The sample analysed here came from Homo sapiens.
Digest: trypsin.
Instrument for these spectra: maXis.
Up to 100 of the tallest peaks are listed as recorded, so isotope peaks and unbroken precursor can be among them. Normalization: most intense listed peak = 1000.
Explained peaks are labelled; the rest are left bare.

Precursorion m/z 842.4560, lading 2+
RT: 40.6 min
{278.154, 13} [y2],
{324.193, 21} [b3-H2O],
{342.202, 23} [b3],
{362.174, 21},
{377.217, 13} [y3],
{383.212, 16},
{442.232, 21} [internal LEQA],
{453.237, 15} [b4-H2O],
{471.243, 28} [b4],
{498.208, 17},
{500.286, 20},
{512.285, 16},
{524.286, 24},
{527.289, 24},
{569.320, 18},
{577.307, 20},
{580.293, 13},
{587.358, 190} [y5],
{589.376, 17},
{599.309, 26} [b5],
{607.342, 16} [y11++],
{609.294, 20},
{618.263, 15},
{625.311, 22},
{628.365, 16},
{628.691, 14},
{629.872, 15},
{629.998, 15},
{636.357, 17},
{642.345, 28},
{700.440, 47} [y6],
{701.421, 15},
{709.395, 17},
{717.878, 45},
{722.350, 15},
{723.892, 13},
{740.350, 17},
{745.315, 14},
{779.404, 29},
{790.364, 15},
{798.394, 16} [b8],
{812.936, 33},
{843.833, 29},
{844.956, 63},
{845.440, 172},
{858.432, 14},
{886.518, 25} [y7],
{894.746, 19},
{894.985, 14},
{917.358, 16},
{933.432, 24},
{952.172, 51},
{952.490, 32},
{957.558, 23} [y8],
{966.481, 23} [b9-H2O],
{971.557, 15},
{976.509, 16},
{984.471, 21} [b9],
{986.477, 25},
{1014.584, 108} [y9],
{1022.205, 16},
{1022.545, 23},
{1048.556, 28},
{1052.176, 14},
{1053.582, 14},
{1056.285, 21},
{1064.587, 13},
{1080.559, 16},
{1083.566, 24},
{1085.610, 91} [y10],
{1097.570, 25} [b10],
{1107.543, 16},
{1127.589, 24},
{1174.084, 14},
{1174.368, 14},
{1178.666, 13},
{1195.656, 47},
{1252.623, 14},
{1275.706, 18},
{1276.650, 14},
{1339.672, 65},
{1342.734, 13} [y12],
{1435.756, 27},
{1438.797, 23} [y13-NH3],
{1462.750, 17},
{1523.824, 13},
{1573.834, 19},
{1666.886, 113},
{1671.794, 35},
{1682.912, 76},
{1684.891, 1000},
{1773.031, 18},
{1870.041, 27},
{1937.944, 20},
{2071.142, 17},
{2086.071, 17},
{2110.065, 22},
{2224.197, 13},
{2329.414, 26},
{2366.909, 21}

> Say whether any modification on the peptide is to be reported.
None.

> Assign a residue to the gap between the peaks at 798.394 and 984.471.
The observed gap, 186.077, agrees with the residue mass of tryptophan (W), 186.079.

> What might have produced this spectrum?
EVLEQAGAWIPLVMK
Certainty: fairly high, 90%

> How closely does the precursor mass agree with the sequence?
Theoretical m/z 842.4606; mass error -5.4 ppm.

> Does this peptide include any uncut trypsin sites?
It has none.